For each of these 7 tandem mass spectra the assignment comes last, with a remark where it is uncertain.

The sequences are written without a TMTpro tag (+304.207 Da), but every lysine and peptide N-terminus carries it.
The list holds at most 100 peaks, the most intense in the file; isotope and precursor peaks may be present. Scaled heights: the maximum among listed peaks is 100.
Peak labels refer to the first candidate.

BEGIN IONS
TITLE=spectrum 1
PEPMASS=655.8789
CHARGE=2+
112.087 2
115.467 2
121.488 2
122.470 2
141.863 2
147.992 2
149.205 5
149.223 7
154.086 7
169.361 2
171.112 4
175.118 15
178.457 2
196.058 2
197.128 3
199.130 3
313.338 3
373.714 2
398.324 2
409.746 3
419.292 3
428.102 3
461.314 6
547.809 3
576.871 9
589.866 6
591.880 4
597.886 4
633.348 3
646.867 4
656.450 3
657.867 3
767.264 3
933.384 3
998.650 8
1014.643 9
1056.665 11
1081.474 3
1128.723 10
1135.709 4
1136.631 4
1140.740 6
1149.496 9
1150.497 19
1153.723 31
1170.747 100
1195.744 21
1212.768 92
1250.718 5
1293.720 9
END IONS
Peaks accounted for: no ion series assigned
Peptide candidates: none found
Measured neutral mass: 1309.743 Da

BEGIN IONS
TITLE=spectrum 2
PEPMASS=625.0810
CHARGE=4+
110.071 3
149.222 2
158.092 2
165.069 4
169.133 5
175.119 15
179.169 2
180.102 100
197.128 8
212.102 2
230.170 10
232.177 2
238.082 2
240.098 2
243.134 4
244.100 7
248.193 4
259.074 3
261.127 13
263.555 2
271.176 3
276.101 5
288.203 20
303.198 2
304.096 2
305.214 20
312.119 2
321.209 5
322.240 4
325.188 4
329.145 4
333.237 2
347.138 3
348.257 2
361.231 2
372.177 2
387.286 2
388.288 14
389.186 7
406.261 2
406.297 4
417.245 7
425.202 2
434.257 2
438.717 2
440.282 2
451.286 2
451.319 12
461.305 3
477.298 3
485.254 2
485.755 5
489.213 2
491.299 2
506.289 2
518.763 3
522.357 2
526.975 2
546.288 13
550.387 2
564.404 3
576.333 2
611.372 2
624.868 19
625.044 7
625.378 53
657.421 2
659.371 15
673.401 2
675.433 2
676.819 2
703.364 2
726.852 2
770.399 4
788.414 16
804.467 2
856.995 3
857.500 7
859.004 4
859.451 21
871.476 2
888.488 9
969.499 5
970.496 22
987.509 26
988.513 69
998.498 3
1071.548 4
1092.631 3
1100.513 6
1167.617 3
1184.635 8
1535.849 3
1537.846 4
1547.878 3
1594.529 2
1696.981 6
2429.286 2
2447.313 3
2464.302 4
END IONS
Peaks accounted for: no ion series assigned
Peptide candidates: no reliable match
Measured neutral mass: 2496.295 Da

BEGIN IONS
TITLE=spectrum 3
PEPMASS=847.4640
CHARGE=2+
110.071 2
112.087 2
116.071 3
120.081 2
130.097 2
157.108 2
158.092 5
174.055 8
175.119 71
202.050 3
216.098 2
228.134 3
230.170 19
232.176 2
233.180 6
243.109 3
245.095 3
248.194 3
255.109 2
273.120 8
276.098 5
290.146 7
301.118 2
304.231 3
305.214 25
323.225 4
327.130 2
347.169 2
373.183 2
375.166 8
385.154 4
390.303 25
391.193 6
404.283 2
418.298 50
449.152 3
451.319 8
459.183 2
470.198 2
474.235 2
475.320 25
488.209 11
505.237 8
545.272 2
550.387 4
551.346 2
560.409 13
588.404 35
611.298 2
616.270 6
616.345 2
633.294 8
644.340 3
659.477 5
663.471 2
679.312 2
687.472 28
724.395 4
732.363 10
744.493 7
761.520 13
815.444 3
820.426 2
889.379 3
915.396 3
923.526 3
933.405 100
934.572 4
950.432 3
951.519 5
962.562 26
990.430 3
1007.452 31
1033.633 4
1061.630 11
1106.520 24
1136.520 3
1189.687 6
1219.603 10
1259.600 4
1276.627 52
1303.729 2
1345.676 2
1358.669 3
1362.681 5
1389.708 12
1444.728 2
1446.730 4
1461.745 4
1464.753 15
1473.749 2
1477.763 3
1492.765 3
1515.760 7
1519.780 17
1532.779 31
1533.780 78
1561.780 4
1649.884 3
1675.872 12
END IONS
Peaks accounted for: no ion series assigned
Peptide candidates: not identified
Measured neutral mass: 1692.913 Da

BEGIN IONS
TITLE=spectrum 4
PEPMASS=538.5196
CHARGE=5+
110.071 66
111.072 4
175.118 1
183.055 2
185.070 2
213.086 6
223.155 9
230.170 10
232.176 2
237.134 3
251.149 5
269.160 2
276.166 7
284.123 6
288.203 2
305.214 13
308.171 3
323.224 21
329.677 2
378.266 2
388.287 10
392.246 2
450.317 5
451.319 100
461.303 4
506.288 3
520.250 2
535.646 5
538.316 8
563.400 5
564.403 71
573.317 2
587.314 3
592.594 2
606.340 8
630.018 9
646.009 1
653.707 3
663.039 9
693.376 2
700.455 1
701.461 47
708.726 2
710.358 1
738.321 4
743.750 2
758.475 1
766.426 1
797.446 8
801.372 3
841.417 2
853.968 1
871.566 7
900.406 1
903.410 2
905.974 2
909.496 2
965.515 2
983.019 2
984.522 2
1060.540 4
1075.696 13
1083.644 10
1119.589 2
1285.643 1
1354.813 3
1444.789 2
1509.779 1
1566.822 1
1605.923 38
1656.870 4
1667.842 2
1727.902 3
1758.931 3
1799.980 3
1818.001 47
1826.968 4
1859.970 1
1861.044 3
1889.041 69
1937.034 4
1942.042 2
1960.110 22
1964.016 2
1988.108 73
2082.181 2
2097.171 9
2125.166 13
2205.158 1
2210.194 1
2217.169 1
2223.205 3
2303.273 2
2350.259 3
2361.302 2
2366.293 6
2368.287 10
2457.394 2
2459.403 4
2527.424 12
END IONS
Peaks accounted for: no ion series assigned
Peptide candidates: unknown
Measured neutral mass: 2687.562 Da

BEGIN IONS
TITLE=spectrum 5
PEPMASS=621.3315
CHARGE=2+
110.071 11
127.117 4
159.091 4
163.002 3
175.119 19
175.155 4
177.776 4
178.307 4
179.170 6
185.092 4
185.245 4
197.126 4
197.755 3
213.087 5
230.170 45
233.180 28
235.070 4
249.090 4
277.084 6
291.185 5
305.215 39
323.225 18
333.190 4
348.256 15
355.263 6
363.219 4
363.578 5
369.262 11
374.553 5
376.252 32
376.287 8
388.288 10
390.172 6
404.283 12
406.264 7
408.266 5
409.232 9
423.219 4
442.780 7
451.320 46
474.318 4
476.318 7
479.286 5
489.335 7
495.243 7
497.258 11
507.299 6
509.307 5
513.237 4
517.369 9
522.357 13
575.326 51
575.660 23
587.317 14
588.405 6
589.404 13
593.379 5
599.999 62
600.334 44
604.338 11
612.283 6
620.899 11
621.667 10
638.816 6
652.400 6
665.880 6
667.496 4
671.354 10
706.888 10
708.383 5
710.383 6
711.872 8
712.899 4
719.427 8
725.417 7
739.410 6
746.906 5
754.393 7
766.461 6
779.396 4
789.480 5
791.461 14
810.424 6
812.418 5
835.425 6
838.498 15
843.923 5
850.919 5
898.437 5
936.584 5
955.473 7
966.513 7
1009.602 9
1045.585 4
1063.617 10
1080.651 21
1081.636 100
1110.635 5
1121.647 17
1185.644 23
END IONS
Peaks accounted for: no ion series assigned
Peptide candidates: none found
Measured neutral mass: 1240.648 Da

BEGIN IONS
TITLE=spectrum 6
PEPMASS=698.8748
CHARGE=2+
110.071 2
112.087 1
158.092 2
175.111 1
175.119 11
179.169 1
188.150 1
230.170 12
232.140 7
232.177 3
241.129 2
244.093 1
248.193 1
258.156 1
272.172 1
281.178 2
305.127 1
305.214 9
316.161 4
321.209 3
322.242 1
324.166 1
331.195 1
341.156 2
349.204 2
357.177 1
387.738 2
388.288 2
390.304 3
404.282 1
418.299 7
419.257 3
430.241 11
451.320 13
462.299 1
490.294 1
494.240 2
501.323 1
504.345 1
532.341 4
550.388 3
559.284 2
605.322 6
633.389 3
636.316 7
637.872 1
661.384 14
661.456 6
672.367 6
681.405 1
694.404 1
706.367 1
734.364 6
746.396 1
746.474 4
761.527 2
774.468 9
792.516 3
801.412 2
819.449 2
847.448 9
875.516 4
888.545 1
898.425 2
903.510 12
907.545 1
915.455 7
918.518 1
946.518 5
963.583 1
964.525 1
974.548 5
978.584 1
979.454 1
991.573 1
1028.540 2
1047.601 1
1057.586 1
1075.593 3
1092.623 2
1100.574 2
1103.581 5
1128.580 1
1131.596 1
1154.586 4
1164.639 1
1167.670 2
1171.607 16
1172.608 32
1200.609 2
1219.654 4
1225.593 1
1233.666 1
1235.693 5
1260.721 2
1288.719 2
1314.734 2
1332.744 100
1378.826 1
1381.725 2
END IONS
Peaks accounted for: 175.119 [y1 +R], 494.240 [y4 +ATM(ox)], 979.454 [y8], 418.299 [b1 +L], 532.341 [b2 +N], 661.384 [b3 +E], 774.468 [b4 +I], 903.510 [b5 +E], 974.548 [b6 +A], 1075.593 [b7 +T], 158.092 [y1-NH3], 258.156 [y2-CH4SO], 305.127 [y2-NH3], 430.241 [y4-CH4SO], 559.284 [y5-CH4SO], 672.367 [y6-CH4SO], 801.412 [y7-CH4SO], 915.455 [y8-CH4SO], 1057.586 [b7-H2O], 390.304 [a1], 504.345 [a2], 633.389 [a3], 746.474 [a4], 875.516 [a5], 1047.601 [a7], 112.087 [imm R-NH3], 305.214 [whole tag]
Peptide candidates: {"LNEIEATM(ox)R": "95%"}
Species: Mus musculus; Measured neutral mass: 1395.735 Da; Residues the ladder does not order: none

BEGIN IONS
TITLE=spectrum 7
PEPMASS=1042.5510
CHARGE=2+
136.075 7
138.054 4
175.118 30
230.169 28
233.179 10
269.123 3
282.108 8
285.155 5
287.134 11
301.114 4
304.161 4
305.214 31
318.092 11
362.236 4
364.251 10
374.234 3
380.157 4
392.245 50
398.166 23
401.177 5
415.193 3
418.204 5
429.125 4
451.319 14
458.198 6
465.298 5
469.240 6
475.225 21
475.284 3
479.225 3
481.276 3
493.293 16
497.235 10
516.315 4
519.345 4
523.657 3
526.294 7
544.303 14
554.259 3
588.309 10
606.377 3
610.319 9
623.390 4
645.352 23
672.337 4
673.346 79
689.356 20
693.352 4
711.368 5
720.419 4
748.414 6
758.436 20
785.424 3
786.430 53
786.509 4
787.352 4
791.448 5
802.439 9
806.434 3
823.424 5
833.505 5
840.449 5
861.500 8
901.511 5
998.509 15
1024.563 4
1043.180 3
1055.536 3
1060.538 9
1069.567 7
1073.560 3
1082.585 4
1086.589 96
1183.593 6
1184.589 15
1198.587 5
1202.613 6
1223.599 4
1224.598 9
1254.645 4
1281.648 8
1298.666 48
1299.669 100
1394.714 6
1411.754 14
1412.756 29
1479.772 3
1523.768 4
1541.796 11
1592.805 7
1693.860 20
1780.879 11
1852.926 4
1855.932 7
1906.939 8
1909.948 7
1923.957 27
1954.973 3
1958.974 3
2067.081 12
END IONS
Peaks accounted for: no ion series assigned
Peptide candidates: no reliable match
Measured neutral mass: 2083.087 Da

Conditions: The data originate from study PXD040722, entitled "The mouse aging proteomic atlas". Biological source: Mus musculus. Proteins were proteolysed with trypsin. Measurements were performed with Orbitrap Fusion Lumos as the instrument.